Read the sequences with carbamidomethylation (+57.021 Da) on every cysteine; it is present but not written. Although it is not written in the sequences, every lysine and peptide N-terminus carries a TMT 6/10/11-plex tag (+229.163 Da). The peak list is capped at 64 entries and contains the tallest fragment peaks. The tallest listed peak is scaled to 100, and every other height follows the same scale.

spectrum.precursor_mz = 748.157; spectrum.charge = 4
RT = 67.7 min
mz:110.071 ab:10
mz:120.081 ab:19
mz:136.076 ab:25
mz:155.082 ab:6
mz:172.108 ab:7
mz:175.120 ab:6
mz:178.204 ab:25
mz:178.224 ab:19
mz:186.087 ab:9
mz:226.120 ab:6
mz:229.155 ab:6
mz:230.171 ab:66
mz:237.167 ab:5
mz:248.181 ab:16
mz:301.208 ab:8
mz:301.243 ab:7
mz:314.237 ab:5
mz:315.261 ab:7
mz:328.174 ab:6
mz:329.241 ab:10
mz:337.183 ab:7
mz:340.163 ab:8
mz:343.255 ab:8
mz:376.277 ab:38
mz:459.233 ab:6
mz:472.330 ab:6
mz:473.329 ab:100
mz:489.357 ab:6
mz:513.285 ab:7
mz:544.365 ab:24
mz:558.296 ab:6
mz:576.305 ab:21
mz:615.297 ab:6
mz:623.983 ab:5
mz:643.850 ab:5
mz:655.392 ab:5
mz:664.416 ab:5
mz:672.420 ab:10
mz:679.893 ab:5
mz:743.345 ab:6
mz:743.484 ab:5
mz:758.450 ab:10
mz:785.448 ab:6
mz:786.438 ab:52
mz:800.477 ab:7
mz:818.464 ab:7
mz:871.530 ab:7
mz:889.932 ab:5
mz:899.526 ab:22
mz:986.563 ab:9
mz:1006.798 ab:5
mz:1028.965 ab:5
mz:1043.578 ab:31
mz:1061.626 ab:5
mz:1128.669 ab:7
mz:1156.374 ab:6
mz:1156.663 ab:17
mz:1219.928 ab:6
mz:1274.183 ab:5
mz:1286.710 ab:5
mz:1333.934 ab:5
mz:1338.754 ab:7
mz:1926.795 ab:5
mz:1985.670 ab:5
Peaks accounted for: [(473.329, "y2"), (230.171, "tag ion"), (786.438, "b5"), (376.277, "y1"), (1043.578, "b8"), (136.076, "imm(Y)"), (544.365, "y3"), (899.526, "b6"), (576.305, "b3"), (120.081, "imm(F)"), (1156.663, "b9"), (329.241, "b1"), (758.450, "a5"), (672.420, "y4"), (986.563, "b7"), (186.087, "int. QG"), (340.163, "int. PGAGG"), (800.477, "y6"), (871.530, "a6"), (301.243, "a1"), (1128.669, "a9"), (155.082, "int. PG"), (558.296, "b3-H2O"), (226.120, "int. GAP"), (643.850, "y12^2+"), (655.392, "y4-NH3"), (1286.710, "y12"), (237.167, "y2^2+")]
Interpretation: VCSPIISGLYQGAGAPGAGGFGAQAPK (confident)
PTMs: only the fixed ones
Elemental formula: C128[13C]8H215N33[15N]2O38S
Monoisotopic mass: 2988.5897 Da
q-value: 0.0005
Order not fixed by the main ion series: C2-S3, P4-I5, Y10-A15, P16-F21, G22-A23

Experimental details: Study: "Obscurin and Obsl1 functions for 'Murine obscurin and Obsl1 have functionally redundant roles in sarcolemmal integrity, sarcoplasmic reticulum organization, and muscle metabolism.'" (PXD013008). organism=Mus musculus. Sample details: run type: fraction series; material: soleus muscle. Protease for the digest: trypsin. Recorded with HCD fragmentation (instrument: LTQ Orbitrap Elite).